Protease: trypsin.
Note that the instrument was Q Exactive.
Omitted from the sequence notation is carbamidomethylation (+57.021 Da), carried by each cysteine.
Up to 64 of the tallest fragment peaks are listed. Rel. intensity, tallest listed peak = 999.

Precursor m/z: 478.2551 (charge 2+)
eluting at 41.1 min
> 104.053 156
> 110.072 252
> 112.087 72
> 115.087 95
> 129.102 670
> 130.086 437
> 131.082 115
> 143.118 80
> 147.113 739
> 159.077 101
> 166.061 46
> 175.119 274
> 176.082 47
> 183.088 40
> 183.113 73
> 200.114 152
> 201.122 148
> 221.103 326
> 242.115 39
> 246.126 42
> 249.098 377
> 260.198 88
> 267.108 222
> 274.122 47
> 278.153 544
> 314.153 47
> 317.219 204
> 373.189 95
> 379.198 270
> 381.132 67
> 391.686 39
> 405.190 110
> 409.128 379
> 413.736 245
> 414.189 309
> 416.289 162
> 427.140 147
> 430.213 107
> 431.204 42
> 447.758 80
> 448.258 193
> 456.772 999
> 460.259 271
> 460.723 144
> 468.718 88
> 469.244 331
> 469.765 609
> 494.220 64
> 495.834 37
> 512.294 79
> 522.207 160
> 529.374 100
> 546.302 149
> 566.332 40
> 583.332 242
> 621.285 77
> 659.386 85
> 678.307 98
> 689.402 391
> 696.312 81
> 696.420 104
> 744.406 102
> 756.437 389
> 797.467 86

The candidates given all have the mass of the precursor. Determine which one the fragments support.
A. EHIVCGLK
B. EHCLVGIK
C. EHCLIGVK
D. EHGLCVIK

Answer B: EHCLVGIK. Matched b and y ions per candidate: 7 for A, 10 for B, 7 for C and 6 for D.

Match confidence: 99%
Ion assignments:
147.113: y1
260.198: y2
317.219: y3
416.289: y4
529.374: y5
689.402: y6
413.736: y7²⁺
267.108: b2
427.140: b3
696.312: b6
129.102: y1-H2O
130.086: y1-NH3
249.098: b2-H2O
409.128: b3-H2O
522.207: b4-H2O
621.285: b5-H2O
678.307: b6-H2O
469.244: prec-H2O²⁺
373.189: int(CLV)
430.213: int(CLVG)
110.072: H immonium